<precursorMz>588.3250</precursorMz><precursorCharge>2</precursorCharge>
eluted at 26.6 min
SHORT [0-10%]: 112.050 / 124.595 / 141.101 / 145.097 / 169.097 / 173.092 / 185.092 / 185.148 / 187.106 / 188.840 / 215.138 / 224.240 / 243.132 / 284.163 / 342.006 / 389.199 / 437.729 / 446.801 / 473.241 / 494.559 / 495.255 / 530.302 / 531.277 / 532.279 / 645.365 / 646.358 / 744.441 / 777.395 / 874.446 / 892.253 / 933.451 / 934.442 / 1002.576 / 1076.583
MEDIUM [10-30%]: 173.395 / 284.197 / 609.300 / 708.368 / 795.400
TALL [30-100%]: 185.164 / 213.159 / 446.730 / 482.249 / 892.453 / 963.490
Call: VIAPSVGGGFGSK
Confidence: 99%
Modified residues: none
Theoretical neutral mass: 1174.6346 Da
Backbone bonds with an ion: 7 of 12
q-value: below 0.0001
From protein: Carbon monoxide dehydrogenase large chain (cutL1, A0A0D8FW69)
Position in protein: 249-261
Protein's organism: Ferrimicrobium acidiphilum
Order not shown by the fragments: G9-K13
Fragment ions: 141.101 (AP-28 internal); 169.097 (AP internal); 185.092 (PS internal); 185.164 (a2); 187.106 (SV internal); 213.159 (b2); 284.163 (PSV internal); 284.197 (b3); 389.199 (y9-18(2+)); 437.729 (y10-18(2+)); 446.730 (y10(2+)); 473.241 (y11-18(2+)); 482.249 (y11(2+)); 495.255 (y5); 609.300 (y7); 708.368 (y8); 777.395 (y9-18); 795.400 (y9); 874.446 (y10-18); 892.453 (y10); 963.490 (y11); 1076.583 (y12)

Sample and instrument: Derived from Ferrimicrobium acidiphilum DSM 19497. Sample details: run type: fraction series; strain: DSM 19497; material: cells; fraction: basic reverse phase fraction 01. Protease for the digest: trypsin. Which instrument and fragmentation? Orbitrap Fusion and HCD.